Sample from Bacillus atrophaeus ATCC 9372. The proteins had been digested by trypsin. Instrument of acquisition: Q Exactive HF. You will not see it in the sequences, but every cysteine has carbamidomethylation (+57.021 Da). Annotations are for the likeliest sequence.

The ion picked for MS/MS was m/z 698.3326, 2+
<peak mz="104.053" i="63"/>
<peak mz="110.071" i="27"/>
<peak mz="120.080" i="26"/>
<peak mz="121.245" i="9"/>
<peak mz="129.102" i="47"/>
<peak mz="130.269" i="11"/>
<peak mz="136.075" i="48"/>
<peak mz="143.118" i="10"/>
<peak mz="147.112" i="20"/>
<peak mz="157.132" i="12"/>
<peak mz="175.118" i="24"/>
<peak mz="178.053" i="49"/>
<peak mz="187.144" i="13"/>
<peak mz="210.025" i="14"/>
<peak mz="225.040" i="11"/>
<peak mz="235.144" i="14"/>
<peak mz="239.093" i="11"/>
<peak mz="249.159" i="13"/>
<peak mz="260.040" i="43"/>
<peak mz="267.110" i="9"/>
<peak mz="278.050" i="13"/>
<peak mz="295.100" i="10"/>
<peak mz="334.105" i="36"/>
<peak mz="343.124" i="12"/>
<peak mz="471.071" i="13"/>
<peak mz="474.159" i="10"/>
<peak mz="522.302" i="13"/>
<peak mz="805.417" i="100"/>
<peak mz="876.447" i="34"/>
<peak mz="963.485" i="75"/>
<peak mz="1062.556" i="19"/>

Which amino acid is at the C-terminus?
R = arginine.

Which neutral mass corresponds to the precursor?
Neutral mass = 2 × (m/z − 1.00728) = 1394.651 Da.

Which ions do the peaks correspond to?
175.118 -> y1 +R, 522.302 -> y4 +FSI, 805.417 -> y7 +PGE, 876.447 -> y8 +A, 963.485 -> y9 +S, 1062.556 -> y10 +V, 334.105 -> b3 +SDM, 104.053 -> imm. M, 120.080 -> imm. F

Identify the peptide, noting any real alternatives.
SDMVSAPGEFSIR (prob. 0.99)

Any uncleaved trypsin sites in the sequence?
The peptide contains none.

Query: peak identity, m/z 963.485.
m/z 963.485 represents y9, namely the last 9 residues (SAPGEFSIR), charge 1+.